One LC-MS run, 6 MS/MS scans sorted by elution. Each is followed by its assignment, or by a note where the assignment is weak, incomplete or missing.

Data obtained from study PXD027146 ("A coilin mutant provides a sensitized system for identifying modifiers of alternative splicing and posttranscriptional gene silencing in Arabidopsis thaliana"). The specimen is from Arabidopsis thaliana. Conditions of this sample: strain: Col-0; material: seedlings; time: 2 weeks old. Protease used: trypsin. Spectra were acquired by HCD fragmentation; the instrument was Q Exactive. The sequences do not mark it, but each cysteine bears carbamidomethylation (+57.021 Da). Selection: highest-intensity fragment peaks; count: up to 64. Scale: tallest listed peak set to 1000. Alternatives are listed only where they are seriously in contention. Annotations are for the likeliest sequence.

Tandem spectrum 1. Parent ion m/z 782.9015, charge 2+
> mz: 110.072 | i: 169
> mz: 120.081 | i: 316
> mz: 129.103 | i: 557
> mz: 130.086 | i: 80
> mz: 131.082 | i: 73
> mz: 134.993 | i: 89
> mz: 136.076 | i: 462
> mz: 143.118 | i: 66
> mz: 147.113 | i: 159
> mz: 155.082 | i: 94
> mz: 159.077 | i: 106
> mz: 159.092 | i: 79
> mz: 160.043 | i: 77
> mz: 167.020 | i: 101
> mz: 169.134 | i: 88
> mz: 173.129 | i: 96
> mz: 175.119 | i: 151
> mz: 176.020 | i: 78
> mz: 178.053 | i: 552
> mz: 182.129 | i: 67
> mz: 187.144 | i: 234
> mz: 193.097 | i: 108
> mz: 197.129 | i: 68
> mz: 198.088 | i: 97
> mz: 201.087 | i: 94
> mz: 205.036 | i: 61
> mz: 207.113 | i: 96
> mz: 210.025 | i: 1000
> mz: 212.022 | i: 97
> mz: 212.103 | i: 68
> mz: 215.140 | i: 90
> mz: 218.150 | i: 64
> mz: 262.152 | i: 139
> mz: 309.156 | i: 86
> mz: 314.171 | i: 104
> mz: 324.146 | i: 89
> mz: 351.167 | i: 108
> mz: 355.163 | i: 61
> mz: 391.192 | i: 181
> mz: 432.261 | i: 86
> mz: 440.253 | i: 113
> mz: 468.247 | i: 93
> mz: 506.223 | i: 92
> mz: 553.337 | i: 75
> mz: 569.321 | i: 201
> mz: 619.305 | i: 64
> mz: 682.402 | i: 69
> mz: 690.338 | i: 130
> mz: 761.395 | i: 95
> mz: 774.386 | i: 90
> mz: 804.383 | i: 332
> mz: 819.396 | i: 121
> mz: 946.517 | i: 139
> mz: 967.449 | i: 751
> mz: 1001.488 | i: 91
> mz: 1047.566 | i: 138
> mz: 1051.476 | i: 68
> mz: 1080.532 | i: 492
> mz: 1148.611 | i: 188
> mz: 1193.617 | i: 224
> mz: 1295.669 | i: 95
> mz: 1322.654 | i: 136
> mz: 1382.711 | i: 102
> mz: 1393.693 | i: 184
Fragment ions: 136.076: immonium Y, 175.119: y1, 262.152: y2, 314.171: int(AEL), 355.163: b3-NH3, 391.192: y3, 468.247: b4-NH3, 506.223: y4, 619.305: y5, 690.338: y6, 774.386: precursor-NH3²⁺, 804.383: y7, 967.449: y8, 1080.532: y9, 1193.617: y10, 1322.654: y11, 1393.693: y12
Putative peptide: (carb)-KAELLYNAIDESR
Match probability: 0.85
Not ruled out: none close
Cleavages seen: 12 of 12
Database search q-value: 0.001
Residues whose order the peaks leave open: none

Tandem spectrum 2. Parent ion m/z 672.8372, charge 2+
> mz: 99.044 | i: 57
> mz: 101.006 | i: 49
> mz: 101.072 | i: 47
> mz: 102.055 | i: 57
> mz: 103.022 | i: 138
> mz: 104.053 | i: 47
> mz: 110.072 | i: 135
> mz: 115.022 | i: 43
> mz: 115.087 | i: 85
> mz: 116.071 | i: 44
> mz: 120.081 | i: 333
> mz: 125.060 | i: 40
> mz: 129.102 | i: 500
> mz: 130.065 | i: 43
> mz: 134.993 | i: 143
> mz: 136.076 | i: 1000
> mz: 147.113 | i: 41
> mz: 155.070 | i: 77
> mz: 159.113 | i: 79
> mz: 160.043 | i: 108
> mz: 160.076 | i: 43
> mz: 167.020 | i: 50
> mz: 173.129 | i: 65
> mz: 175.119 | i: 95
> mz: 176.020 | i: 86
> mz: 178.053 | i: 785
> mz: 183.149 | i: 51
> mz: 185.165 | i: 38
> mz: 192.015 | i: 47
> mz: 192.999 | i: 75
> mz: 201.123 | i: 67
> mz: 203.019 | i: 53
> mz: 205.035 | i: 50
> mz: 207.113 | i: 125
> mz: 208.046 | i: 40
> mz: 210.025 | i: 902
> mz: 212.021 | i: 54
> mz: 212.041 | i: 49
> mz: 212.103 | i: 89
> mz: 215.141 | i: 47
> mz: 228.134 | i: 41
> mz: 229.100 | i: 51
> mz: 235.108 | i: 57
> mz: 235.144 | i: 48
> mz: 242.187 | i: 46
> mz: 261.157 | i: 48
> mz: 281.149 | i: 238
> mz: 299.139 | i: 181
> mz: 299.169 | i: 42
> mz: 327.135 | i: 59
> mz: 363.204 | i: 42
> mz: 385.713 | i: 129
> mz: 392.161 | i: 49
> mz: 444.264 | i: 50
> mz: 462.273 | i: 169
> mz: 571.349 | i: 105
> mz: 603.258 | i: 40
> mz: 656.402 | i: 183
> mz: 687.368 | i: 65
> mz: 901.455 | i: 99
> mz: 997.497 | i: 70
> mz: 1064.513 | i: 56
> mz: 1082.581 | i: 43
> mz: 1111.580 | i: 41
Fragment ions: 104.053: immonium M, 120.081: immonium F, 136.076: immonium Y, 207.113: a2, 235.108: b2, 281.149: y2, 363.204: b3, 385.713: b7²⁺, 392.161: int(PMY), 444.264: b4-H2O, 462.273: b4, 603.258: int(PNPMY), 901.455: b8, 1064.513: b9
Putative peptide: SFKVPNPMYYV
Match probability: 0.75
Not ruled out: none close

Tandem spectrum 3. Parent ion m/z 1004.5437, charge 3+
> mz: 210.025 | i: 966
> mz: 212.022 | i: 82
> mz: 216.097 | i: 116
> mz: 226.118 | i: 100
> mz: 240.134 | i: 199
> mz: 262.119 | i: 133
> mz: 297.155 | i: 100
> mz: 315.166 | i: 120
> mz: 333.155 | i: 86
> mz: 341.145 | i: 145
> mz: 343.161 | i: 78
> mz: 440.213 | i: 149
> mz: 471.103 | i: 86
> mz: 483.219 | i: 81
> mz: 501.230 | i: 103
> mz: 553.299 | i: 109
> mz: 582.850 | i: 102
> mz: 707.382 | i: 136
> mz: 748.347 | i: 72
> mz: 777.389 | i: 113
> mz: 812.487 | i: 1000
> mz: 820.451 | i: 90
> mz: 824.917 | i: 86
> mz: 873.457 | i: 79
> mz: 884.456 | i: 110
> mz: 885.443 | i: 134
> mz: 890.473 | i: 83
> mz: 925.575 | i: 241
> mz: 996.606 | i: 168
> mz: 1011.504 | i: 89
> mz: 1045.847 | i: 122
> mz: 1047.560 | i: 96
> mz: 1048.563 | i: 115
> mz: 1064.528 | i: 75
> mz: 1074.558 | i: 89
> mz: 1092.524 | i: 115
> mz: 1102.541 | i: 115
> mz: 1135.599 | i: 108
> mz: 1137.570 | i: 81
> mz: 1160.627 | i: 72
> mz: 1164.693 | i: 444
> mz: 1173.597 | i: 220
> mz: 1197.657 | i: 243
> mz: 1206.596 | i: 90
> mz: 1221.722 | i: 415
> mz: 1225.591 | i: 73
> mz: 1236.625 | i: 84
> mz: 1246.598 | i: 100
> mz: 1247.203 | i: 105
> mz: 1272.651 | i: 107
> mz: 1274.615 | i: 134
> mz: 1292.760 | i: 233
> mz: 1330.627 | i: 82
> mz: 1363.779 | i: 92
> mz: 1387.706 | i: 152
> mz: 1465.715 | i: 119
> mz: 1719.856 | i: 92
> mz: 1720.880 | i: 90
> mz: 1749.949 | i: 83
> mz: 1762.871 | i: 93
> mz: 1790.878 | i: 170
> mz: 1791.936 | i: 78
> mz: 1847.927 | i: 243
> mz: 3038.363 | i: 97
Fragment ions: 226.118: int(AGP), 240.134: int(PAA), 262.119: int(NF), 297.155: int(AAGP), 333.155: int(NFA), 341.145: int(PEN), 343.161: int(ENV), 440.213: int(PENV), 501.230: b6-H2O, 553.299: int(PENVL), 582.850: y11²⁺, 812.487: y7, 824.917: b16²⁺, 925.575: y8, 996.606: y9, 1160.627: y22-NH3²⁺, 1164.693: y11, 1197.657: y23²⁺, 1221.722: y12, 1247.203: y24²⁺, 1274.615: b13, 1292.760: y13, 1363.779: y14, 1387.706: b14, 1719.856: b17, 1790.878: b18, 1847.927: b19
Putative peptide: ASASTTVGSEQRVINFAAGPAALPENVLLK
Match probability: 0.90
Not ruled out: none close
Cleavages seen: 11 of 29
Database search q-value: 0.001
Residues whose order the peaks leave open: A1-T6, G8-V13, N15-F16, P20-A21, P24-K30

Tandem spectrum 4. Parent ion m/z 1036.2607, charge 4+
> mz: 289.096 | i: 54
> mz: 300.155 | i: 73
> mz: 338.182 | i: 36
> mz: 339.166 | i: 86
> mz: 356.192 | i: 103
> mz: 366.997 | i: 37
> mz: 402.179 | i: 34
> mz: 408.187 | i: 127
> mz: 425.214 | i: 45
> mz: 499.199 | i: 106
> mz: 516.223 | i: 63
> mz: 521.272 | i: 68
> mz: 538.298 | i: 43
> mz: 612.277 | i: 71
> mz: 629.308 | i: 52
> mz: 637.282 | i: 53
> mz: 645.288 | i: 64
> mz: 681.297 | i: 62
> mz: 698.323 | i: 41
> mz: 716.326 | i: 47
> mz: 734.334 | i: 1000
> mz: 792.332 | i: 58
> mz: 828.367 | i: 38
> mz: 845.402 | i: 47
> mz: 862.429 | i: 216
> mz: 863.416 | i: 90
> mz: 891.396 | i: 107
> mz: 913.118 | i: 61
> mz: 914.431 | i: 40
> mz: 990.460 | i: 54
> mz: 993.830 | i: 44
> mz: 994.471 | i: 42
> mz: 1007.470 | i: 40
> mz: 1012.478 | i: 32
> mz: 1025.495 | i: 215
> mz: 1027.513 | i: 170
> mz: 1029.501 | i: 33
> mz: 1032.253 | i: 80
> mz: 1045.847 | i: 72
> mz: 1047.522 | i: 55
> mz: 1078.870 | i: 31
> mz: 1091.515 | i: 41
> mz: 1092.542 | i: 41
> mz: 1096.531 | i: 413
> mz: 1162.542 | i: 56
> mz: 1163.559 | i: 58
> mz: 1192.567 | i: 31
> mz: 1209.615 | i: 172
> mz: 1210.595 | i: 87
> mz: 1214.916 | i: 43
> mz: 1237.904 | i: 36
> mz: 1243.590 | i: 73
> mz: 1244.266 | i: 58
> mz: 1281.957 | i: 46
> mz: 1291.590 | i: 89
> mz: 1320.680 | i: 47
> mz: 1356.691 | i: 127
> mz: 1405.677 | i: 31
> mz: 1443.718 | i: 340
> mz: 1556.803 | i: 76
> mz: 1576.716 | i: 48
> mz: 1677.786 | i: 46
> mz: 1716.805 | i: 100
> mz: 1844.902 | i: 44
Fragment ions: 300.155: b3, 792.332: y7, 891.396: y8, 913.118: b26³⁺, 990.460: y9, 993.830: b28³⁺, 1091.515: y10, 1162.542: y11, 1243.590: y35³⁺, 1291.590: y12, 1576.716: y15, 1677.786: y16
Putative peptide: DAILSGKFDQVRVNLPNGDMVGHTGDIEATVVACEAADR with an M+1 precursor
Match probability: 0.65
Not ruled out: DAILSGKFDQVRVNLPN(deam)GDMVGHTGDIEATVVACEAADR 0.20

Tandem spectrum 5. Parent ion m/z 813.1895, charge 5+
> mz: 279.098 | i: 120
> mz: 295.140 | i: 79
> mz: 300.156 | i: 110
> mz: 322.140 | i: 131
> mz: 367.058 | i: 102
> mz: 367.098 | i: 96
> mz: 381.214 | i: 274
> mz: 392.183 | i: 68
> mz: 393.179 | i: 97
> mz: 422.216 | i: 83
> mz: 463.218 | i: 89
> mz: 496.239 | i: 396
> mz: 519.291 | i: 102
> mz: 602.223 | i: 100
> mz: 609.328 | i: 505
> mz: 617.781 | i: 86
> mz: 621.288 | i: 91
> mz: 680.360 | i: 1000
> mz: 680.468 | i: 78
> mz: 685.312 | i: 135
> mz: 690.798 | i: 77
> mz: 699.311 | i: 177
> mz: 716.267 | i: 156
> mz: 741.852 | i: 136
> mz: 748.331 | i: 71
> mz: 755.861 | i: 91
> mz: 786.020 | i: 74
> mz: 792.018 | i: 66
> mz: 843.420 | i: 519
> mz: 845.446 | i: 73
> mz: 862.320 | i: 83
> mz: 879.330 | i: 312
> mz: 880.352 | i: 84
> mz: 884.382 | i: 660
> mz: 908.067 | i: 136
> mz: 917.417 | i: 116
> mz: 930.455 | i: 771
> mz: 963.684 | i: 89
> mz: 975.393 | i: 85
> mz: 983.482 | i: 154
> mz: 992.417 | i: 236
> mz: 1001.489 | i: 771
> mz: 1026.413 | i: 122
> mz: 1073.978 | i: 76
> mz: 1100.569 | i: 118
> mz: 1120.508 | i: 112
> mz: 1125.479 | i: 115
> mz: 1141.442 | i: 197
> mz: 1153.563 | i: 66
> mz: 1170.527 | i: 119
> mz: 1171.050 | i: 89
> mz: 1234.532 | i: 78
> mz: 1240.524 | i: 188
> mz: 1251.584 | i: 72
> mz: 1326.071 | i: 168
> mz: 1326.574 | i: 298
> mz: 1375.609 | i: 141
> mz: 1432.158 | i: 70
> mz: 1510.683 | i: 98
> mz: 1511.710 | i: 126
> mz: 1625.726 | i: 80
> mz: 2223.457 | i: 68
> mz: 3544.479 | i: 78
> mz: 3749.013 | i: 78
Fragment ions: 279.098: int(DY), 300.156: int(AID), 322.140: int(ASY), 381.214: y3, 392.183: int(YIN(deam)), 393.179: int(ASYA), 422.216: y7²⁺, 463.218: int(YAID), 496.239: y4, 519.291: int(NYIK), 602.223: int(PSQCE), 609.328: y5, 680.360: y6, 716.267: int(PSQCEN), 843.420: y7, 930.455: y8, 983.482: y9-H2O, 1001.489: y9, 1100.569: y10, 1170.527: y21²⁺, 1251.584: y32³⁺, 1432.158: b24²⁺
Putative peptide: VIPSQCENYIKNYIN(deam)GGQFDKDYDVVASYAIDYAK
Match probability: 0.55
Not ruled out: none close

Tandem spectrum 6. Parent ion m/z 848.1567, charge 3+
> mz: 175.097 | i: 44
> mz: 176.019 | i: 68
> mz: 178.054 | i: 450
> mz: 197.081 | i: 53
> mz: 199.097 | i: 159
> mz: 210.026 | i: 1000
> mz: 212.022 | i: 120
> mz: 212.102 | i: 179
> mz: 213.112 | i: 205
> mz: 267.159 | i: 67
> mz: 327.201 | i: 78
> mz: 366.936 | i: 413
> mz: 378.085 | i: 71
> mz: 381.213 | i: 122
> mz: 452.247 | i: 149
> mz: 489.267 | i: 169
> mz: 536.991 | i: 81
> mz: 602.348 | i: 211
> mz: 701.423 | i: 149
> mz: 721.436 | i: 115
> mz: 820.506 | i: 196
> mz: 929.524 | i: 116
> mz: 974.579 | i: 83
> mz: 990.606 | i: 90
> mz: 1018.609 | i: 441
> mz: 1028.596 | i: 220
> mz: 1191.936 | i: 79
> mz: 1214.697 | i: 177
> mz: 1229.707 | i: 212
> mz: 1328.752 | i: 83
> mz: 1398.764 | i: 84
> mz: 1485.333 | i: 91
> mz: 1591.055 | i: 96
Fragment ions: 212.102: int(PN), 327.201: int(VIN), 381.213: b4, 452.247: b5, 489.267: y4, 602.348: y5, 701.423: y6, 721.436: b7, 820.506: b8, 929.524: y8, 990.606: a10, 1018.609: b10, 1028.596: y9, 1214.697: y11, 1229.707: b12, 1328.752: b13, 1398.764: b14-NH3
Putative peptide: LN(-nh3)GIALRVPTPNVSVVDLVINVEK
Match probability: 0.70
Not ruled out: none close